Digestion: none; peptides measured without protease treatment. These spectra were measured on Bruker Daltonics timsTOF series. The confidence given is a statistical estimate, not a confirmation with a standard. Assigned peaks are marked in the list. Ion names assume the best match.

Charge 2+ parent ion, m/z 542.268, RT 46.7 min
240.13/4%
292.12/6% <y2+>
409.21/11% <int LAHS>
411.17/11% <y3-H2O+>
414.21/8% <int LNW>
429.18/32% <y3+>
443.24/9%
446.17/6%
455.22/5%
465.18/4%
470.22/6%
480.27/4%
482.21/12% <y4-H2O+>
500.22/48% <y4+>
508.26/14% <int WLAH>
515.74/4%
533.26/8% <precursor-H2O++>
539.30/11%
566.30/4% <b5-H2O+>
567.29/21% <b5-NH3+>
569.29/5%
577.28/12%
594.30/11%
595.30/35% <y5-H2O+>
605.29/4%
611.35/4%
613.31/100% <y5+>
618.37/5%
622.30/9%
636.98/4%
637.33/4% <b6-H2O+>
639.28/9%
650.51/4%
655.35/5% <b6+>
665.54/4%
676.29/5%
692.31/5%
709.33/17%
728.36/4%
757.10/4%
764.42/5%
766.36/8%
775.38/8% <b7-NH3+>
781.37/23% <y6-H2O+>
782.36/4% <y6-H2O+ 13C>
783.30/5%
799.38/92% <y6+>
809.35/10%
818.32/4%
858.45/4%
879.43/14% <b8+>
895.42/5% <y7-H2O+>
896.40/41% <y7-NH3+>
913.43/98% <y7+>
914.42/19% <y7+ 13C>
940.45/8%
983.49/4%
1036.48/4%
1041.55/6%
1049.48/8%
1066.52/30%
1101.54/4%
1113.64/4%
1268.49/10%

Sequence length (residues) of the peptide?
9 amino acid residues.

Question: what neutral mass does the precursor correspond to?
The expression (m/z − 1.00728) × 2 evaluates to 1082.521 Da.

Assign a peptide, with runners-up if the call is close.
GLNWLAHSW
Certainty: secure
Other possibilities: none

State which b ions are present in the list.
b6 and b8.

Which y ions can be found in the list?
y2, y3, y4, y5, y6 and y7.

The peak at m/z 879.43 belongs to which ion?
mz=879.43; ion=b8+; description=the first 8 residues (GLNWLAHS), charge 1+

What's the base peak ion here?
m/z 613.31 is assigned as y5+, that is, the last 5 residues (LAHSW), charge 1+.